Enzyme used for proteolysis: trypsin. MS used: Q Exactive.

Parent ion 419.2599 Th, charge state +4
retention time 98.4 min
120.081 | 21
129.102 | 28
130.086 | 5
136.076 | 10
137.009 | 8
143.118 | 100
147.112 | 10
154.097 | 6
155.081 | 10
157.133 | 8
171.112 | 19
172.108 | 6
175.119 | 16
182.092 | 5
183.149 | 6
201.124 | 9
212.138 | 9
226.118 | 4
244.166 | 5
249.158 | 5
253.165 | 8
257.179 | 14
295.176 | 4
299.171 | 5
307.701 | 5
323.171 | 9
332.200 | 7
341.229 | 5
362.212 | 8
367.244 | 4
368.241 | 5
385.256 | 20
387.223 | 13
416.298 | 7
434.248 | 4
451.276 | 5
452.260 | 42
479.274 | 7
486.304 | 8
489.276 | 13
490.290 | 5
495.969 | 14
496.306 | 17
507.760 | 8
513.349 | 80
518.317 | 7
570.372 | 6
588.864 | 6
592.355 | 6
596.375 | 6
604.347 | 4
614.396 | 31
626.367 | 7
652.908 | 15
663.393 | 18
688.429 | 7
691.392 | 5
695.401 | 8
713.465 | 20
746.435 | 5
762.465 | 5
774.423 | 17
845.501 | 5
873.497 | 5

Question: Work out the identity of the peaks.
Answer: a2 (143.118), y4 (513.349), y5 (614.396), y1-18 (129.102), y6 (713.465), b2 (171.112), y11^2 (652.908), y4^2 (257.179), y1 (147.112), internal PPQ (323.171), internal VT (201.124), y12^2 (688.429), y9^2 (518.317), internal RPPQ (479.274), y3 (416.298), y10^2 (596.375), internal ALR (341.229), y5^2 (307.701), y1-17 (130.086), b3 (299.171), internal PQ (226.118), internal LRP (367.244)

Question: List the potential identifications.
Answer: {"GLQALRPPQVTPLRK": 0.99}

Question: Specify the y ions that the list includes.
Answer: y1, y3, y4, y5, y6, y9, y10, y11 and y12.

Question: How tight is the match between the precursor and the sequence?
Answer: Theoretical m/z 419.2598; mass error +0.3 ppm.

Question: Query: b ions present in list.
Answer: b2 and b3.

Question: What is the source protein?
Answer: Proline rich 36 (PRR36, F7AVI8, Macaca mulatta), residues 275 to 289; the same sequence is also encoded elsewhere (other genes: 1).